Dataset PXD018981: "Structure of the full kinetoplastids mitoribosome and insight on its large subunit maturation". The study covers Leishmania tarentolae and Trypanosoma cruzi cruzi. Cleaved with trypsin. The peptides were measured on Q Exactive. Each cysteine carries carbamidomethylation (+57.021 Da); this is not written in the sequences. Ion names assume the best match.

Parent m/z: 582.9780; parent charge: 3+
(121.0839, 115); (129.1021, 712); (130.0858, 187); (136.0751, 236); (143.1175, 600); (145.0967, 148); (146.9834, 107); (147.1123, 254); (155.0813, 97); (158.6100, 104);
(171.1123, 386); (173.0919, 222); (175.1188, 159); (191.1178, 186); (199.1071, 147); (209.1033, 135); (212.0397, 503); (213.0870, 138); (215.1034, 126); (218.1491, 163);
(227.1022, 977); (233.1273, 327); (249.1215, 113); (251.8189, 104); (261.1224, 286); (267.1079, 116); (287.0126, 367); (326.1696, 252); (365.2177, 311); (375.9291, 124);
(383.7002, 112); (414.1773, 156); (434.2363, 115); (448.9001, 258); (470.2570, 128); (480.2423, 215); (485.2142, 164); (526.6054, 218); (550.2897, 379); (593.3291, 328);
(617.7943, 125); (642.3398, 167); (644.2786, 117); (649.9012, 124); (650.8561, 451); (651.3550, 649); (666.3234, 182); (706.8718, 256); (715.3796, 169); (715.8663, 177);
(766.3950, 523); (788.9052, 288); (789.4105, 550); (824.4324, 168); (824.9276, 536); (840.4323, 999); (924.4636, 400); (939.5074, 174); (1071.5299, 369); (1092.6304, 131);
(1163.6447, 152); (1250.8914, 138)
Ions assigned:
- 147.1123: y1 +K
- 218.1491: y2 +A
- 365.2177: y3 +F
- 480.2423: y4 +D
- 593.3291: y5 +I
- 1163.6447: y10
- 650.8561: y11(2+) +H
- 715.3796: y12(2+) +E
- 788.9052: y13(2+) +F
- 824.4324: y14(2+) +A
- 171.1123: b2 +VA
- 129.1021: y1-18
- 130.0858: y1-17
- 642.3398: y11-17(2+)
- 706.8718: y12-17(2+)
- 143.1175: a2
- 414.1773: int(FEH)
- 485.2142: int(AFEH)
- 651.3550: y11(2+) isotope
Peptide: VAFEHANEKKIDFAK, 0.99
Elemental formula: C80H123N21O23; Monoisotopic mass: 1745.9101 Da; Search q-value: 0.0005; Observed mass: 1745.912 Da